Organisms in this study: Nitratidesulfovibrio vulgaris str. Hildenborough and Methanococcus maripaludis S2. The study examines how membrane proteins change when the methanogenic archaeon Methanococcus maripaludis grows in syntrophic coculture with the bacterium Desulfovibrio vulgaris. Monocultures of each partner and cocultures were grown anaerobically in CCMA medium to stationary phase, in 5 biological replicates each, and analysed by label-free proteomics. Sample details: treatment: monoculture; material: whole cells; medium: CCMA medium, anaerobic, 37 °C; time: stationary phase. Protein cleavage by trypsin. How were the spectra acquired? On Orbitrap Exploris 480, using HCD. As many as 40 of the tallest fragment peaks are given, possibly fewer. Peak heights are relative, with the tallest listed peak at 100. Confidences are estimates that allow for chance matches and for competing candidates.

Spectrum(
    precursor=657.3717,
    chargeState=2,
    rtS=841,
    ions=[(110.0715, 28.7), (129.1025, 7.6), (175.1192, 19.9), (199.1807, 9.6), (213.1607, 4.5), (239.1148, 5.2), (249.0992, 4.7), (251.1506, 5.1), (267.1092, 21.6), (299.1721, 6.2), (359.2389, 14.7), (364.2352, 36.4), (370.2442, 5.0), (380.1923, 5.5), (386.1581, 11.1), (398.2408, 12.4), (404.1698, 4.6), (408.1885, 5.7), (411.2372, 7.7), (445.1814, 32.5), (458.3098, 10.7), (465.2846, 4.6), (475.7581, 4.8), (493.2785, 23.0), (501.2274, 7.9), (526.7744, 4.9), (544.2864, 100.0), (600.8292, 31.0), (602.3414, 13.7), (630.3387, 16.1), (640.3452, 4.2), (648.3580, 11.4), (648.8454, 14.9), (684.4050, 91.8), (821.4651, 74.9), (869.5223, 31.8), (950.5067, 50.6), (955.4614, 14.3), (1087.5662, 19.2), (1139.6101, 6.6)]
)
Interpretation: ILHEHPEGLIR - firm
Chemical formula: C59H96N18O16; Mass error: +2.8 ppm; Matched intensity: 76%; Bond coverage: 7 of 10; Protein match: Transcriptional regulator, LysR Family Member (MMP1712, Q6LWJ7); Location: 86-96; Neutral mass: 1312.729 Da; Order not shown by the fragments: P6-E7, G8-I10
Peak annotations:
110.0715	imm. H
175.1192	y1
199.1807	a2
239.1148	HE-CO internal
249.0992	HE-H2O internal
251.1506	LH internal
267.1092	HE internal
364.2352	b3
380.1923	LHE internal
386.1581	HEH-H2O internal
404.1698	HEH internal
411.2372	y7++
458.3098	y4
465.2846	a4
475.7581	y8++
493.2785	b4
544.2864	y9++
600.8292	y10++
602.3414	a5
630.3387	b5
684.4050	y6
821.4651	y7
950.5067	y8
1087.5662	y9